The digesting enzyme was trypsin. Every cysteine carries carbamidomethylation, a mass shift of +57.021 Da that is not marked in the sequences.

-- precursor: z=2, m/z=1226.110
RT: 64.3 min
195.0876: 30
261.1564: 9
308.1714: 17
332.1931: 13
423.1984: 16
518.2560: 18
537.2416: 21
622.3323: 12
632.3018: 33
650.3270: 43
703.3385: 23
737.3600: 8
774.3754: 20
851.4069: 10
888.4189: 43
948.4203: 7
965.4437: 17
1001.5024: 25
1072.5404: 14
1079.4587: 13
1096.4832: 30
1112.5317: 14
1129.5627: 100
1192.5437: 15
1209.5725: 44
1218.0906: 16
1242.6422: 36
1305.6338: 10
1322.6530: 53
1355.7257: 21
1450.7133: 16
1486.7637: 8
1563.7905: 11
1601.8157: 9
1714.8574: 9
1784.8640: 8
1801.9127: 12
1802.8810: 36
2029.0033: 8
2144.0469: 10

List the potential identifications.
GHLDNISNNMLIGAINAANGEANK [confident]

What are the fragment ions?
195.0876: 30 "b2"
261.1564: 9 "y2"
308.1714: 17 "b3"
332.1931: 13 "y3"
423.1984: 16 "b4"
518.2560: 18 "y5"
537.2416: 21 "b5"
622.3323: 12 "a6"
632.3018: 33 "y6"
650.3270: 43 "b6"
703.3385: 23 "y7"
737.3600: 8 "b7"
774.3754: 20 "y8"
851.4069: 10 "b8"
888.4189: 43 "y9"
948.4203: 7 "b9-NH3"
965.4437: 17 "b9"
1001.5024: 25 "y10"
1072.5404: 14 "y11"
1079.4587: 13 "b10-NH3"
1096.4832: 30 "b10"
1112.5317: 14 "y12-NH3"
1129.5627: 100 "y12"
1192.5437: 15 "b11-NH3"
1209.5725: 44 "b11"
1218.0906: 16 "?"
1242.6422: 36 "y13"
1305.6338: 10 "b12-NH3"
1322.6530: 53 "b12"
1355.7257: 21 "y14"
1450.7133: 16 "b14"
1486.7637: 8 "y15"
1563.7905: 11 "b15"
1601.8157: 9 "?"
1714.8574: 9 "y17"
1784.8640: 8 "y18-NH3"
1801.9127: 12 "?"
1802.8810: 36 "b18-NH3"
2029.0033: 8 "y20"
2144.0469: 10 "y21"